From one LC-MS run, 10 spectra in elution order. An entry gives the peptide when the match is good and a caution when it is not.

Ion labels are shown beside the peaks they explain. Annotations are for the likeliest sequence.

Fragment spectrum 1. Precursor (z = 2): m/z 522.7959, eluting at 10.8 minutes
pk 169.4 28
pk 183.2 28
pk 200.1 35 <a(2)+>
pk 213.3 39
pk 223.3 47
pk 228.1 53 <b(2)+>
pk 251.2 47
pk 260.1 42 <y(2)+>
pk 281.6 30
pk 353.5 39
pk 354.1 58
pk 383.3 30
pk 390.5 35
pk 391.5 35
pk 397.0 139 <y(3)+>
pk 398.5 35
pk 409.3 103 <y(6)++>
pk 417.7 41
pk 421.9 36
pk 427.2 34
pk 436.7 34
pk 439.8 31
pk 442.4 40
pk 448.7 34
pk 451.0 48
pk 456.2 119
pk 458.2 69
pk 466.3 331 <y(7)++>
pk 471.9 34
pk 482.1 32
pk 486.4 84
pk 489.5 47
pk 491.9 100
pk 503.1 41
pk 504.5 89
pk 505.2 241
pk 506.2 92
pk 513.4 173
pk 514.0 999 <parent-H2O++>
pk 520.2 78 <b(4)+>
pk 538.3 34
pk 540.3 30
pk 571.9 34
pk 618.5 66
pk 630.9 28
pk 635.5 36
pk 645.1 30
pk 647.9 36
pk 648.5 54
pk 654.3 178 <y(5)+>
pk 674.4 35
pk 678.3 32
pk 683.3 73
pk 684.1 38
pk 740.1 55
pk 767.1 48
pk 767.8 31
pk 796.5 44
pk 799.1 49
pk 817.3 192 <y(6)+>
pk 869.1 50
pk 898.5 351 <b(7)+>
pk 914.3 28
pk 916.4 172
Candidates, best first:
1. LNYEKHLK (0.99)

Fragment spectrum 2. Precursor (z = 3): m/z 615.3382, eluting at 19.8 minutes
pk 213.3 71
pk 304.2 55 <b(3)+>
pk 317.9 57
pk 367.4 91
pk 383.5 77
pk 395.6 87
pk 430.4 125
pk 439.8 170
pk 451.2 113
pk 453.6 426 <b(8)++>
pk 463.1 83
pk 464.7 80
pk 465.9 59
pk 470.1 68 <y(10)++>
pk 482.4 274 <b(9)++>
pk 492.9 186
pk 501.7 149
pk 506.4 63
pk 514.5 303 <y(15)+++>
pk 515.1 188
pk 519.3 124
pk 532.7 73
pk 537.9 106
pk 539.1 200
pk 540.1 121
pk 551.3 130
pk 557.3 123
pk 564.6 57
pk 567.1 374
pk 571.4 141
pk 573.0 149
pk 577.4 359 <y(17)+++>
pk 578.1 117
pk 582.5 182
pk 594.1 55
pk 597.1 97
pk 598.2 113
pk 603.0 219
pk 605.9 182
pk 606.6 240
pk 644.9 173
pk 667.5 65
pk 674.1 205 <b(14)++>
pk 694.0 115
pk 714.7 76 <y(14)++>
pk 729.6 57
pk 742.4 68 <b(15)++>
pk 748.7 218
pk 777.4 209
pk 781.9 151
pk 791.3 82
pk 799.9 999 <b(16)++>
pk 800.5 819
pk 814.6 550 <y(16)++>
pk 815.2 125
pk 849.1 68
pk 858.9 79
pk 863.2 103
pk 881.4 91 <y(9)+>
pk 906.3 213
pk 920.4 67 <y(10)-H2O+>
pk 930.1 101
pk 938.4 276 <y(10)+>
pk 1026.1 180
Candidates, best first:
1. DTSLRVPHGGGGIVHDVK (0.90)

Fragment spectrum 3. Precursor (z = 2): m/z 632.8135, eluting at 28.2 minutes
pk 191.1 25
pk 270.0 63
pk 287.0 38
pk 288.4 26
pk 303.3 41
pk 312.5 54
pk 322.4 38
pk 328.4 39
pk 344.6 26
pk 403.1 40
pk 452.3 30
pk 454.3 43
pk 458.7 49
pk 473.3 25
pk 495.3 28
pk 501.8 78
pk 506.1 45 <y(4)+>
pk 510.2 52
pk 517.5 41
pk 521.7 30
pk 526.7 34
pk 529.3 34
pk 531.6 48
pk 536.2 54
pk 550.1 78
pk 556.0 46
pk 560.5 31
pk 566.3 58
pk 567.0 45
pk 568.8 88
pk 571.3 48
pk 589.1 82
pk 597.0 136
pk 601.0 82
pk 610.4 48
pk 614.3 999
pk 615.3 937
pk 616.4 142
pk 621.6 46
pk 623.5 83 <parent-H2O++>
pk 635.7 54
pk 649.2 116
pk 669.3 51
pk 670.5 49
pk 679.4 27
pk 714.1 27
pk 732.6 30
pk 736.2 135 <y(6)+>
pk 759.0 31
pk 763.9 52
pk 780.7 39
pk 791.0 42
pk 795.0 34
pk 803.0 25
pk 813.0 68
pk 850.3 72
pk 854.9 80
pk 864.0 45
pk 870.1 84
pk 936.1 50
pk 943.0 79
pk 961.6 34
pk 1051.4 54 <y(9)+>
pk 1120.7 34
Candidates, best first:
1. VNDEATEAIFR (0.90)

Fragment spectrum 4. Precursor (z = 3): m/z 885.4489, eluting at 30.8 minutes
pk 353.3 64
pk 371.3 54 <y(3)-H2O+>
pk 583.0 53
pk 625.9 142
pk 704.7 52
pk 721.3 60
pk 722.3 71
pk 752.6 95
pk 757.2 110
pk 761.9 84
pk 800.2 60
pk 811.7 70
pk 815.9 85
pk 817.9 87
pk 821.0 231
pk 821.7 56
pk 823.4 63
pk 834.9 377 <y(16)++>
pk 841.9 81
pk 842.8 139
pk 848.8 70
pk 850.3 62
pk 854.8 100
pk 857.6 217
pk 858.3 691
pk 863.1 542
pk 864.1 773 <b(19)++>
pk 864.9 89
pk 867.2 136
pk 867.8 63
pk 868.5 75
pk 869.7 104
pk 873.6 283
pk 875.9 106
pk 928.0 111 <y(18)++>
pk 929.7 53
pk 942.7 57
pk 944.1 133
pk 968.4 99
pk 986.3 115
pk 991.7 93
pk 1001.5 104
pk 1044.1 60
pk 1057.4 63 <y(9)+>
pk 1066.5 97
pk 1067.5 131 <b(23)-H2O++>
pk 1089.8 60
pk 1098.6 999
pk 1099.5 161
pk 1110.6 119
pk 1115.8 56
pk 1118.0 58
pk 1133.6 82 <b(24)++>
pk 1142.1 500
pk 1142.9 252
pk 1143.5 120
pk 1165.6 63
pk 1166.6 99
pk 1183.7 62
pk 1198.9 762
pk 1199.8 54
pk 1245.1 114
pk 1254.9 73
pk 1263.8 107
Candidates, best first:
1. EGSITAIGAVSPPGGDTSEPVTQNTLR (0.60)
2. anything else (0.40)

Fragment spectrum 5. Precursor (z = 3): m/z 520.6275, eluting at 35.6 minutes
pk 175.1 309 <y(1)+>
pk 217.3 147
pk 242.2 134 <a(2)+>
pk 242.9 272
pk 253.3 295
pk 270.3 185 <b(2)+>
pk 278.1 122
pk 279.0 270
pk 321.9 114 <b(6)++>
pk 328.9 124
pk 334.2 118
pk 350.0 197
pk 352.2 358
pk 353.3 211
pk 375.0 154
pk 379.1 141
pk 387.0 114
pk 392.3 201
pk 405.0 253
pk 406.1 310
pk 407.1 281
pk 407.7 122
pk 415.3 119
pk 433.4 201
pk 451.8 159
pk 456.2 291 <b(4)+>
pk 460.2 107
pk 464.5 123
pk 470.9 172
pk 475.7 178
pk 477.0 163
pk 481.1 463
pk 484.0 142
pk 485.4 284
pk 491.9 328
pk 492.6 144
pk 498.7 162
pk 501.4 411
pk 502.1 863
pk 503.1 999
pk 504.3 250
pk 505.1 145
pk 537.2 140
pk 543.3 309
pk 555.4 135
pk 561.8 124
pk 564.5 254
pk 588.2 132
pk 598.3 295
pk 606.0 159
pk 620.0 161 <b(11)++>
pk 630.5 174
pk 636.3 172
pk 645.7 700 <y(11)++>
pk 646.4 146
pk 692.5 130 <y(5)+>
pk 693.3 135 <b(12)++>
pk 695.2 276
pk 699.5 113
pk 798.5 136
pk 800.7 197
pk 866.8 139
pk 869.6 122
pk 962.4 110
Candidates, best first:
1. IRSVGELLQNQFR (0.95)

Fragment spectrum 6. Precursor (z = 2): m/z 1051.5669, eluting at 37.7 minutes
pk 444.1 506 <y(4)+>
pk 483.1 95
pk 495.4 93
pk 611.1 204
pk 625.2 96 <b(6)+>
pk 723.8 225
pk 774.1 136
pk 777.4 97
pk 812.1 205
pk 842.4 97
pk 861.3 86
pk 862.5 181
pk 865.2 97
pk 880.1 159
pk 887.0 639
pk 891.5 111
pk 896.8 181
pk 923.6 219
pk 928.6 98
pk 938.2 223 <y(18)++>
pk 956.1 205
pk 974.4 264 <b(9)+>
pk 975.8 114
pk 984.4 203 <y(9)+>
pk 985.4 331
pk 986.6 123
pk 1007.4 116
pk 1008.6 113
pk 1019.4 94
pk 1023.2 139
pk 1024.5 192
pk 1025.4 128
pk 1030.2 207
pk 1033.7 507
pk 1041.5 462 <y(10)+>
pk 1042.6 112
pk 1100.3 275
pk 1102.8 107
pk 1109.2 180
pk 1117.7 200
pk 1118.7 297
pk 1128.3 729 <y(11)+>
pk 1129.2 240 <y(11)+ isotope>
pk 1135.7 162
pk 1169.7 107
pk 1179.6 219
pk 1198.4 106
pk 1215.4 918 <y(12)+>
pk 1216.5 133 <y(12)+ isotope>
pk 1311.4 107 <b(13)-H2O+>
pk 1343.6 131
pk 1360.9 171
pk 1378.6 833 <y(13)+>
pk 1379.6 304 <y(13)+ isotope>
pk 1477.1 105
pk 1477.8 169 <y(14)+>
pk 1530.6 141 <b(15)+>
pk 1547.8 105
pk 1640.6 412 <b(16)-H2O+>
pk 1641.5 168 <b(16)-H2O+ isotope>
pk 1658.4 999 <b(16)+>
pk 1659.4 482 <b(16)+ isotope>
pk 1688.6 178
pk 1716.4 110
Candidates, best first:
1. IIIGDLVYSSGPNNSQPSIK (0.90)

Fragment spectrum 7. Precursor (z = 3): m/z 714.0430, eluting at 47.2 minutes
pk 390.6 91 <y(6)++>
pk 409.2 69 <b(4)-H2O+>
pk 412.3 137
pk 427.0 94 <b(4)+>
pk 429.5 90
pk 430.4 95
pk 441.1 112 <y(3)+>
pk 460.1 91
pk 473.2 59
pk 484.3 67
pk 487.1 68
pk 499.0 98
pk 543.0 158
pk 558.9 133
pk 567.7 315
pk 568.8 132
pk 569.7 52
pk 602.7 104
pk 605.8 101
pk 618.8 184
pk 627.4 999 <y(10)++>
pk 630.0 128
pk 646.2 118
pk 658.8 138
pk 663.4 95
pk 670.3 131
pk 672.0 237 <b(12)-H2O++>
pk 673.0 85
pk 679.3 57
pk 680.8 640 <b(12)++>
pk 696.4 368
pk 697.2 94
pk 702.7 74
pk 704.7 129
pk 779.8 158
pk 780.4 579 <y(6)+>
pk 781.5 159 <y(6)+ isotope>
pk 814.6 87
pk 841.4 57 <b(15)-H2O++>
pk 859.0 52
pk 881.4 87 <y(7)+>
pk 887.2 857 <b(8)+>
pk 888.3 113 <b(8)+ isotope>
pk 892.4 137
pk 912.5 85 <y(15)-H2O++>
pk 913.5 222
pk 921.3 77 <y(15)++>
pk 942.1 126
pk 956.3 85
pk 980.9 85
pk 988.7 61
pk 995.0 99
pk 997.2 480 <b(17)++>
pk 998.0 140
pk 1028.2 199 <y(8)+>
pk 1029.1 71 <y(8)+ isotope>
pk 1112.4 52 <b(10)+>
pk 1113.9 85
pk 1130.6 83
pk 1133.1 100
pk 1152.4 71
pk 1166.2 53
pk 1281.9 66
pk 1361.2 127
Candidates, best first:
1. KGLQFEALPQFTPELFM(+15.99)K (0.90)

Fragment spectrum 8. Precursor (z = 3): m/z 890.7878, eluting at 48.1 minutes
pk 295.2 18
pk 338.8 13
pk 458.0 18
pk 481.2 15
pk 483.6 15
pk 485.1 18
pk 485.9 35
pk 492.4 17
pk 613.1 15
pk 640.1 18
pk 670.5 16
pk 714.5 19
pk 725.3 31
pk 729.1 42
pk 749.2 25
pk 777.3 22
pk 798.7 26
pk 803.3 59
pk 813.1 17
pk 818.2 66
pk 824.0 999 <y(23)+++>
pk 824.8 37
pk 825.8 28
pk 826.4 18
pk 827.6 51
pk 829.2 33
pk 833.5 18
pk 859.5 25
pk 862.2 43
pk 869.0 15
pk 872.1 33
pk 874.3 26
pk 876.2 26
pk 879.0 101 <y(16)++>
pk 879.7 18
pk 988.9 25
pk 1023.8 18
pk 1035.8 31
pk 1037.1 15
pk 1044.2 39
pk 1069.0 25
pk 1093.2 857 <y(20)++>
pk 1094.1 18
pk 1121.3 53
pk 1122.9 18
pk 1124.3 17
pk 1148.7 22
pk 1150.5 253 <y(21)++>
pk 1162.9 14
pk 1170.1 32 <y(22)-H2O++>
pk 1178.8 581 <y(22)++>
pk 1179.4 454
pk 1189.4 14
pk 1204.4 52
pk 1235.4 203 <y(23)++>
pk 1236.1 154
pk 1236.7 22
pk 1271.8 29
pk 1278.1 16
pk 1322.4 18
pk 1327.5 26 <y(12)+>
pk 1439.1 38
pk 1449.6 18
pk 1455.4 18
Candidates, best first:
1. SLIGDPTETAMVQYGLEKGFDLSAK (0.90)

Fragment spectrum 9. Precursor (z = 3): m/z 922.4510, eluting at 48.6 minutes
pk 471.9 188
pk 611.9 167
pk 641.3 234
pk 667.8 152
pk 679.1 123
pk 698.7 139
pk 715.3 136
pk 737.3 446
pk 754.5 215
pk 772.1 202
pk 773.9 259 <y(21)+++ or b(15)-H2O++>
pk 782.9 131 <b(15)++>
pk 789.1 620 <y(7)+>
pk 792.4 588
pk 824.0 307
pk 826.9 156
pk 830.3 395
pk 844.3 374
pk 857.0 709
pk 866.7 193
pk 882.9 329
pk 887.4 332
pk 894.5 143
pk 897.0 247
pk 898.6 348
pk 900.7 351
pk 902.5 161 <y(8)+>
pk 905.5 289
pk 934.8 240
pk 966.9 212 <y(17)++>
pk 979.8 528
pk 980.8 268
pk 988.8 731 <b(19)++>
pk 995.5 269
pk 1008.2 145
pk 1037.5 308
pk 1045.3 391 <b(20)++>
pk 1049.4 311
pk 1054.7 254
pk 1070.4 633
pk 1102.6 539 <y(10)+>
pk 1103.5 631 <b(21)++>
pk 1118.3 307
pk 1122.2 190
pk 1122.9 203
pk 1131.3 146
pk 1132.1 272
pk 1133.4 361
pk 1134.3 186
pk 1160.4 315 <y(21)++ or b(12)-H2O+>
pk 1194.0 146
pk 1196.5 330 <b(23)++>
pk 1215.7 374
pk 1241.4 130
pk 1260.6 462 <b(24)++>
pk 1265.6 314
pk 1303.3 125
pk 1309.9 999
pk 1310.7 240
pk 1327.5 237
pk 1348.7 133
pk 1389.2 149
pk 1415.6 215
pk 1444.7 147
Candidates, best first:
1. GNAGFGLSEDETEKEVSLILDGEEVK (0.90)

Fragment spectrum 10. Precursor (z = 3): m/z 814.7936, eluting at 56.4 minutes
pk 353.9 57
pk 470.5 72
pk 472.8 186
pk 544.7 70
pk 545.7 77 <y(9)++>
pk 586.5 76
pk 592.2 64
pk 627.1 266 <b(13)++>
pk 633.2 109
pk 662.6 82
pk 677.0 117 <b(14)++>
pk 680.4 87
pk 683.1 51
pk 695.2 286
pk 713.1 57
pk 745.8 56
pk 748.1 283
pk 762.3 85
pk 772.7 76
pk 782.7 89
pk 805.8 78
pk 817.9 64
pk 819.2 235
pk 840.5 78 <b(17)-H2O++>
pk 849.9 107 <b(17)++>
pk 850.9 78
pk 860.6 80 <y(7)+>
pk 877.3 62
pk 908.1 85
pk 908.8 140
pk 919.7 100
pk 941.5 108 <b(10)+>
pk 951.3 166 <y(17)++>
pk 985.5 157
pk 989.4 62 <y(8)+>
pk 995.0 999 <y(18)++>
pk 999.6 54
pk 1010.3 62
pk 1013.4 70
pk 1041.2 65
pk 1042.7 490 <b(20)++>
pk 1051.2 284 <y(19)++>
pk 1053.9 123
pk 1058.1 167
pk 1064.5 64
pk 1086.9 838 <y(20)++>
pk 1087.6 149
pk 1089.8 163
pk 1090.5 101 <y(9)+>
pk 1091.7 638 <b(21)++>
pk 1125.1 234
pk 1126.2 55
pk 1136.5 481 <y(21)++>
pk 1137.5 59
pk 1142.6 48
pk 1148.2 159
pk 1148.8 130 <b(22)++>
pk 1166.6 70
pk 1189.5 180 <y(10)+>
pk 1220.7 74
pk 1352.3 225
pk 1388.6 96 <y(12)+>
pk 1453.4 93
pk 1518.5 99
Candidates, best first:
1. AVVALSAEEAIAKVTEDC(+57.02)ILVLK (0.99)

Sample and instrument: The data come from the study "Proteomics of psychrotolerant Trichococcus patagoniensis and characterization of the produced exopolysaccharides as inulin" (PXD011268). Organism: Trichococcus patagoniensis. The study examines cold adaptation in the psychrotolerant bacterium Trichococcus patagoniensis, which grows best at 30 °C but can grow below 0 °C and produces exopolysaccharide in the cold. Proteomes of cells grown at 0 °C and 30 °C were compared in quadruplicate cultures. Each sample was split into 4 gel slices, and the exopolysaccharide was characterised. Sample conditions: strain: DSM 18806T; material: cells; treatment: growth at 30 °C; extract: French press lysate, in-gel tryptic digest; fraction: gel slice a. The digest was prepared with trypsin. Instrument = LTQ Orbitrap; fragmentation = CID. The fragment scans are low resolution (about ±0.5 m/z).